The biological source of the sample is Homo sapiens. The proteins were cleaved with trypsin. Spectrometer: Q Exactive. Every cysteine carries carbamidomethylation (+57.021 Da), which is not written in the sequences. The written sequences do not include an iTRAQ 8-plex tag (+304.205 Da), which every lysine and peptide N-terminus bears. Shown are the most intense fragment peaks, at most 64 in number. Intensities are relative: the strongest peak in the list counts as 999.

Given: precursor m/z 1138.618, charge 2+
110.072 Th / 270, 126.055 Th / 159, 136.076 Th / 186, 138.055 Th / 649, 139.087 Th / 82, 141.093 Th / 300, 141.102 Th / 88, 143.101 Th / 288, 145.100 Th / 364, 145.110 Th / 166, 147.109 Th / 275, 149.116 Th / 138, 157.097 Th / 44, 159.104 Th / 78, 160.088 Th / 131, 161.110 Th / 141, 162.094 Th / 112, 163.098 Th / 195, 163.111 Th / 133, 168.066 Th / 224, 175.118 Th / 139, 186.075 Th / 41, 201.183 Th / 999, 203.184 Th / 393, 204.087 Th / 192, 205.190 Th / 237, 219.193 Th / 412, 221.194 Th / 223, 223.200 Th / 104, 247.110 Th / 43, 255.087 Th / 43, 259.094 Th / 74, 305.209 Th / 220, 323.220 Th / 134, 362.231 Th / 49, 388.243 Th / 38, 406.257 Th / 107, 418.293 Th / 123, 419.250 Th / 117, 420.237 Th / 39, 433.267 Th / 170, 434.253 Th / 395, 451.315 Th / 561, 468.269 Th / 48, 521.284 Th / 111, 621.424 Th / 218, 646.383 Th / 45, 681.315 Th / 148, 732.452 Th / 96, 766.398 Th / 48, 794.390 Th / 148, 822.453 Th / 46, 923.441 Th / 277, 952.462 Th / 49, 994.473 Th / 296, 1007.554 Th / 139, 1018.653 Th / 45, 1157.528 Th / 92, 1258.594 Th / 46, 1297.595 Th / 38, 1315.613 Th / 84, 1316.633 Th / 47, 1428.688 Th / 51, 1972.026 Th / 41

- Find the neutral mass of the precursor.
  2275.221 Da, which is the difference m/z − 1.00728 multiplied by 2.

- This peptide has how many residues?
  15 residues long.

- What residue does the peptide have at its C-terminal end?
  K = lysine.

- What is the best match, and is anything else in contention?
  ESCLEAYTGIVQGLK [99%]

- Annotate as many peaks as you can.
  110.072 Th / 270 none, 126.055 Th / 159 none, 136.076 Th / 186 imm. Y, 138.055 Th / 649 none, 139.087 Th / 82 none, 141.093 Th / 300 none, 141.102 Th / 88 none, 143.101 Th / 288 none, 145.100 Th / 364 none, 145.110 Th / 166 none, 147.109 Th / 275 none, 149.116 Th / 138 none, 157.097 Th / 44 none, 159.104 Th / 78 none, 160.088 Th / 131 none, 161.110 Th / 141 none, 162.094 Th / 112 none, 163.098 Th / 195 none, 163.111 Th / 133 none, 168.066 Th / 224 none, 175.118 Th / 139 none, 186.075 Th / 41 none, 201.183 Th / 999 none, 203.184 Th / 393 none, 204.087 Th / 192 none, 205.190 Th / 237 none, 219.193 Th / 412 none, 221.194 Th / 223 none, 223.200 Th / 104 none, 247.110 Th / 43 none, 255.087 Th / 43 none, 259.094 Th / 74 none, 305.209 Th / 220 intact tag, 323.220 Th / 134 none, 362.231 Th / 49 none, 388.243 Th / 38 none, 406.257 Th / 107 a1, 418.293 Th / 123 none, 419.250 Th / 117 none, 420.237 Th / 39 none, 433.267 Th / 170 none, 434.253 Th / 395 b1, 451.315 Th / 561 y1, 468.269 Th / 48 none, 521.284 Th / 111 b2, 621.424 Th / 218 y3, 646.383 Th / 45 none, 681.315 Th / 148 b3, 732.452 Th / 96 y4-NH3, 766.398 Th / 48 a4, 794.390 Th / 148 b4, 822.453 Th / 46 none, 923.441 Th / 277 b5, 952.462 Th / 49 none, 994.473 Th / 296 b6, 1007.554 Th / 139 none, 1018.653 Th / 45 y7, 1157.528 Th / 92 b7, 1258.594 Th / 46 b8, 1297.595 Th / 38 b9-H2O, 1315.613 Th / 84 b9, 1316.633 Th / 47 none, 1428.688 Th / 51 b10, 1972.026 Th / 41 none

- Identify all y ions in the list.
  y1, y3 and y7.